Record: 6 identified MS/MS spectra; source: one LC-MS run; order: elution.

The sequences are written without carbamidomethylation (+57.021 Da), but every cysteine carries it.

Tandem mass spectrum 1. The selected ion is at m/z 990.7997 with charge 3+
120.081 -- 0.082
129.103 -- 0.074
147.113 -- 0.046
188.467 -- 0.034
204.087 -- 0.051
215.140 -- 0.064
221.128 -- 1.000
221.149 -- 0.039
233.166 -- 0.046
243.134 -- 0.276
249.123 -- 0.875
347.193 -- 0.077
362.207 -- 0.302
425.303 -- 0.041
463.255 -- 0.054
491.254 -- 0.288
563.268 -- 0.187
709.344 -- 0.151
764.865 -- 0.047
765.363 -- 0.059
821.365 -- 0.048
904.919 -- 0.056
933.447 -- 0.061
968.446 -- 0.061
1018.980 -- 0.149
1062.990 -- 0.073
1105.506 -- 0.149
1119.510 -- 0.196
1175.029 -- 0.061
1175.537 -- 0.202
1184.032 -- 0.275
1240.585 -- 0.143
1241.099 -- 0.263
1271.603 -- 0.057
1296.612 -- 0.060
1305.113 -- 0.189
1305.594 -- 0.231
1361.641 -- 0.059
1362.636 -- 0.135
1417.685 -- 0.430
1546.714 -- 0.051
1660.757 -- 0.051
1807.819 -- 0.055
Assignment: TFLEIENSTQFNEPSKGDIQESEAEK (0.99)
Explained peaks: 120.081 [imm(F)]; 129.103 [y1-H2O]; 147.113 [y1]; 215.140 [int. LE-CO]; 221.128 [a2]; 243.134 [int. LE]; 249.123 [b2]; 347.193 [y3]; 362.207 [b3]; 463.255 [a4]; 491.254 [b4]; 563.268 [y5]; 709.344 [y13++]; 764.865 [y14-H2O++]; 765.363 [y14-NH3++]; 933.447 [y8]; 968.446 [y17++]; 1018.980 [y18++]; 1105.506 [y10]; 1119.510 [y20++]; 1175.029 [y21-H2O++]; 1175.537 [y21-NH3++]; 1184.032 [y21++]; 1240.585 [y22++]; 1305.113 [y23++]; 1361.641 [y24++]; 1417.685 [y13]; 1546.714 [y14]; 1660.757 [y15]; 1807.819 [y16]

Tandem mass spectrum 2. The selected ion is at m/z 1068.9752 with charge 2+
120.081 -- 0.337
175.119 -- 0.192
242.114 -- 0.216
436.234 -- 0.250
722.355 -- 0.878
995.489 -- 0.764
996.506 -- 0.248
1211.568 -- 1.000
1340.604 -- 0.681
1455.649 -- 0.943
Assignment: ATSFFQDESESSVSAQFNR (0.90)
Explained peaks: 120.081 [imm(F)]; 175.119 [y1]; 242.114 [b3-H2O]; 436.234 [y3]; 722.355 [y6]; 995.489 [y9]; 1211.568 [y11]; 1340.604 [y12]; 1455.649 [y13]

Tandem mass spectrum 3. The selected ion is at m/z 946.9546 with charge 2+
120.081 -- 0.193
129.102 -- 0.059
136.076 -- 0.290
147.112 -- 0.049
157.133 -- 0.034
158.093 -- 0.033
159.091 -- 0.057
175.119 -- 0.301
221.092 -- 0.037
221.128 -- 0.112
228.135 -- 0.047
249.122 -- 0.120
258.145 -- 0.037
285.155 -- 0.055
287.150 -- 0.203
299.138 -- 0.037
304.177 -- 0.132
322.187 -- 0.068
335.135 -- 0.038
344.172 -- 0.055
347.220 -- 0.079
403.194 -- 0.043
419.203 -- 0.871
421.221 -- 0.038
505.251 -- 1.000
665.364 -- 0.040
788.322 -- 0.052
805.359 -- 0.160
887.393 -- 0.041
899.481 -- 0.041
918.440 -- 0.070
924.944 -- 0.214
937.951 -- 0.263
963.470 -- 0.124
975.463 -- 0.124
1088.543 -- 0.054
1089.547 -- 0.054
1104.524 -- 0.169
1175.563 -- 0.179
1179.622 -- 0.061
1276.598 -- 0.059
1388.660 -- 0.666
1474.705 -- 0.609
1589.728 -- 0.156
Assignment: FRDPTTAWLGQDGSWR (0.99)
Explained peaks: 120.081 [imm(F)]; 158.093 [y1-NH3]; 159.091 [imm(W)]; 175.119 [y1]; 287.150 [b2-NH3]; 304.177 [b2]; 344.172 [y2-NH3]; 419.203 [b3]; 505.251 [y4]; 788.322 [y7-NH3]; 805.359 [y7]; 918.440 [y8]; 937.951 [precursor-H2O++]; 975.463 [b8]; 1088.543 [b9]; 1089.547 [b9 isotope]; 1104.524 [y9]; 1175.563 [y10]; 1276.598 [y11]; 1388.660 [b12]; 1474.705 [y13]; 1589.728 [y14]

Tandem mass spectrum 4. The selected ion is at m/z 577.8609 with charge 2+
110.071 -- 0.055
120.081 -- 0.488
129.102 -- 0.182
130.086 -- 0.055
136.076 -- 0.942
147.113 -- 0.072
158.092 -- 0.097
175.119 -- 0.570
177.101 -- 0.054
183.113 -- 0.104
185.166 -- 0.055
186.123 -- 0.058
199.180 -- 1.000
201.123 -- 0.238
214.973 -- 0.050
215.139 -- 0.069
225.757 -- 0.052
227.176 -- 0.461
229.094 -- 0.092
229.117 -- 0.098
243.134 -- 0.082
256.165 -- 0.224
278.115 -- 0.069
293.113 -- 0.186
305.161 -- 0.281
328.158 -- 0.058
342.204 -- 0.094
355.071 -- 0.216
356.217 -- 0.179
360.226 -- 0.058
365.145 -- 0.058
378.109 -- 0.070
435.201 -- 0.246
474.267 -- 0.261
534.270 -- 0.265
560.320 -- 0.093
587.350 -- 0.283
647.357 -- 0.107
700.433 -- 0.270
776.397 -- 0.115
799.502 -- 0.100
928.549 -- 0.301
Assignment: LLEVLLNNVK (0.99)
Explained peaks: 129.102 [y1-H2O]; 130.086 [y1-NH3]; 147.113 [y1]; 199.180 [a2]; 227.176 [b2]; 342.204 [y6-NH3++]; 356.217 [b3]; 360.226 [y3]; 474.267 [y4]; 587.350 [y5]; 700.433 [y6]; 799.502 [y7]; 928.549 [y8]

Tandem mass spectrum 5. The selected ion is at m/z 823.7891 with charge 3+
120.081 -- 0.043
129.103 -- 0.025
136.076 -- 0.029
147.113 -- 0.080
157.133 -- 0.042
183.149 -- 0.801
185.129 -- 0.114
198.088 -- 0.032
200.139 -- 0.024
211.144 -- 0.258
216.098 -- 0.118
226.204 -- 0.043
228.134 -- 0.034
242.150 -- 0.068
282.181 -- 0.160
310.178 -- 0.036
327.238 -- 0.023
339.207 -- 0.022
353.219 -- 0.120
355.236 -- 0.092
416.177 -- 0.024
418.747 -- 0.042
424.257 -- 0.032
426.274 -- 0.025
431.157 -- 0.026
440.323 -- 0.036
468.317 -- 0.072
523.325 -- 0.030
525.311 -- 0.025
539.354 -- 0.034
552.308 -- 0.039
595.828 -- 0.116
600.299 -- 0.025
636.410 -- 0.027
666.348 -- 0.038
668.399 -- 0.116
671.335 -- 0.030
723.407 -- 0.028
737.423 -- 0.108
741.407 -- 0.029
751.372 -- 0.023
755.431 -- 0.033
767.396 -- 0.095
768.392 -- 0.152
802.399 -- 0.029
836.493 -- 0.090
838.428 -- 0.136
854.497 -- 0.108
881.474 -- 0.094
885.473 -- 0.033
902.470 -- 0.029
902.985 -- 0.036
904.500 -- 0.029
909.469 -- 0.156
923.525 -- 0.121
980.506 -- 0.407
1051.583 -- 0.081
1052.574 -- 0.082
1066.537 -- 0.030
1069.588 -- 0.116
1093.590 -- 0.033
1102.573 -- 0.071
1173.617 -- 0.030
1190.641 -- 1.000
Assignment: LALGLAESVSQPIPIAAATNELYK (0.99)
Explained peaks: 129.103 [y1-H2O]; 136.076 [imm(Y)]; 147.113 [y1]; 157.133 [a2]; 183.149 [int. PI-CO]; 185.129 [b2]; 198.088 [int. SQ-H2O]; 211.144 [int. PI]; 216.098 [int. SQ]; 242.150 [int. ALG]; 282.181 [int. PIA]; 310.178 [y2]; 327.238 [a4]; 353.219 [int. PIAA]; 355.236 [b4]; 416.177 [int. ATNE]; 424.257 [int. PIAAA]; 440.323 [a5]; 468.317 [b5]; 539.354 [b6]; 552.308 [y4]; 595.828 [y11++]; 666.348 [y5]; 668.399 [b7]; 737.423 [b8-H2O]; 755.431 [b8]; 767.396 [y6]; 836.493 [b9-H2O]; 838.428 [y7]; 854.497 [b9]; 909.469 [y8]; 923.525 [b10-H2O]; 980.506 [y9]; 1051.583 [b11-H2O]; 1052.574 [b11-NH3]; 1069.588 [b11]; 1093.590 [y10]; 1173.617 [y11-NH3]; 1190.641 [y11]

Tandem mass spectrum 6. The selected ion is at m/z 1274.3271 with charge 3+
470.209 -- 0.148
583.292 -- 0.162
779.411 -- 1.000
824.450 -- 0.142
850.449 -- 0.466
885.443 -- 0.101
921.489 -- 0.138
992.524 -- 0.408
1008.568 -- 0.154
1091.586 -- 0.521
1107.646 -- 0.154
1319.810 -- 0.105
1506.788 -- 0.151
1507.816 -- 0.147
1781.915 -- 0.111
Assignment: ALGEKPDLALVTCDVDAISAGAFTTNVVAAAPVLYCK (0.90)
Explained peaks: 470.209 [y3]; 583.292 [y4]; 779.411 [y6]; 824.450 [b8]; 850.449 [y7]; 921.489 [y8]; 992.524 [y9]; 1008.568 [b10]; 1091.586 [y10]; 1107.646 [b11]; 1506.788 [y14]; 1781.915 [y17]

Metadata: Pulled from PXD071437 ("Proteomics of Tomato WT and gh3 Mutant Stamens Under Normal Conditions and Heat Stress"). Organism: Solanum lycopersicum. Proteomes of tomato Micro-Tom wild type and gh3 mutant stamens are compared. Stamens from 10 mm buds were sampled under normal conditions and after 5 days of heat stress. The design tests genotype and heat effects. Sample conditions: strain: Micro-Tom; material: stamens from 10 mm floral buds. The proteins were cleaved with trypsin. Analysis was carried out on Q Exactive.